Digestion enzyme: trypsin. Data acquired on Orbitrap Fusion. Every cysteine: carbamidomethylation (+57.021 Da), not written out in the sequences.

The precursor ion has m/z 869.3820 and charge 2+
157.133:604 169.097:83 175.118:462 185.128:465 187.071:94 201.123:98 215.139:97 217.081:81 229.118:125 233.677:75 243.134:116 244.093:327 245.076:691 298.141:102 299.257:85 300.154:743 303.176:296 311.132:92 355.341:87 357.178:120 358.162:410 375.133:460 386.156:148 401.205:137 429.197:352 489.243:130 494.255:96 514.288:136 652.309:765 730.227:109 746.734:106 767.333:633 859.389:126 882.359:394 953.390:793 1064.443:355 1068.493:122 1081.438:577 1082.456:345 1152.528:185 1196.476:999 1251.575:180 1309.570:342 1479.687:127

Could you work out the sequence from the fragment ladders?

Taking the precursor at m/z 869.3820 with its charge of 2+, we get a neutral mass of 1736.749 Da.

The y ions, taken from the C-terminus, build up from water plus a proton (19.018):
y1 175.118: +156.100 = R
y2 303.176: +128.058 = Q
y(n) 489.243: +186.067 = possibly W, or A + D, or E + G (order not shown)
y(n) 652.309: +163.066 = Y
y(n) 767.333: +115.024 = D
y(n) 882.359: +115.026 = D
y(n) 953.390: +71.031 = A
y(n) 1081.438: +128.048 = Q
y(n) 1196.476: +115.038 = D
y(n) 1309.570: +113.094 = L/I
From the last y ion to the whole peptide (MH+): 428.19 = a gap that this step does not resolve

b ladder (N-terminus first), start = proton (1.007):
b2 185.128: +184.121 = possibly A + L/I (order not shown)
b3 300.154: +115.026 = D
b4 429.197: +129.043 = E

These singly charged ions give only part of the sequence: <184.121>DELDQADDY<186.067>QR. I and L are not distinguished.

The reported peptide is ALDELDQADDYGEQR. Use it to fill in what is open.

Gap 184.121 -> AL (184.121)
Gap 186.067 -> GE (186.064)
Its calculated mass is 1736.749 Da, and the precursor gives 1736.749.

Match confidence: 99%
Peak identities:
ion	m/z
a2	157.133
y1	175.118
b2	185.128
internal-AD	187.071
internal-LD-CO	201.123
internal-EL-CO	215.139
internal-DE-CO	217.081
internal-LD	229.118
internal-EL	243.134
internal-DQ	244.093
internal-DE	245.076
b3	300.154
y2	303.176
internal-LDQ	357.178
internal-LDE	358.162
a4	401.205
b4	429.197
y4	489.243
y5	652.309
y6	767.333
y7	882.359
y8	953.390
y9-NH3	1064.443
y9	1081.438
y10	1196.476
y11	1309.570